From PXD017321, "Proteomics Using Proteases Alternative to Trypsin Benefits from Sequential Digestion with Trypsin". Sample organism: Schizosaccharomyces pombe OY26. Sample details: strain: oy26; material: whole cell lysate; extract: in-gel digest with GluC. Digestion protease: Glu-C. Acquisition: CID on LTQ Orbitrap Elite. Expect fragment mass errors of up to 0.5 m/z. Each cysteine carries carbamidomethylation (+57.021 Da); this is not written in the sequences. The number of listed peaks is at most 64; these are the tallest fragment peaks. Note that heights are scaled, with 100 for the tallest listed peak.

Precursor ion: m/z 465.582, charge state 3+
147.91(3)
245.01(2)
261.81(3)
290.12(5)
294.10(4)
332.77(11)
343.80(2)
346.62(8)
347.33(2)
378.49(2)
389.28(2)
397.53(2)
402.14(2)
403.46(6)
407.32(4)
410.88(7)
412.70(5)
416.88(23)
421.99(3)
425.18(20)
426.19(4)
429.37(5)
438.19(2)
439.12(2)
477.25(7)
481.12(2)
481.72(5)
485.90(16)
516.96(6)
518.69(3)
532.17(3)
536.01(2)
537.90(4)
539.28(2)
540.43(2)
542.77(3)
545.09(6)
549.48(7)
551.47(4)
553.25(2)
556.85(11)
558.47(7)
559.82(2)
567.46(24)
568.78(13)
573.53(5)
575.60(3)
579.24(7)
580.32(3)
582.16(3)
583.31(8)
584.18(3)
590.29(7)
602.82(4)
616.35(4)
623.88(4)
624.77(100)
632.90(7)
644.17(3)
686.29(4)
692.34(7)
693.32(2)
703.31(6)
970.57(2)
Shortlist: {"RHMPGLIRATNE": "high, 99%"}
Mods: none
Share of listed intensity explained: 54%
Bonds covered: 8 of 11
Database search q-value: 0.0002
Observed mass: 1393.724 Da
Stretches of unproven order: R1-H2, P4-G5, R8-A9
Ion assignments: y5 = 590.29 | y6 = 703.31 | y9 = 970.57 | y9++ = 485.90 | b2 = 294.10 | b3 = 425.18 | b5 = 579.24 | b6 = 692.34 | b6++ = 346.62 | b9++ = 516.96 | b10++ = 567.46 | b11++ = 624.77 | b11+++ = 416.88 | y2-NH3 = 245.01 | b3 iso1 = 426.19 | b5 iso1 = 580.32 | b6 iso1 = 693.32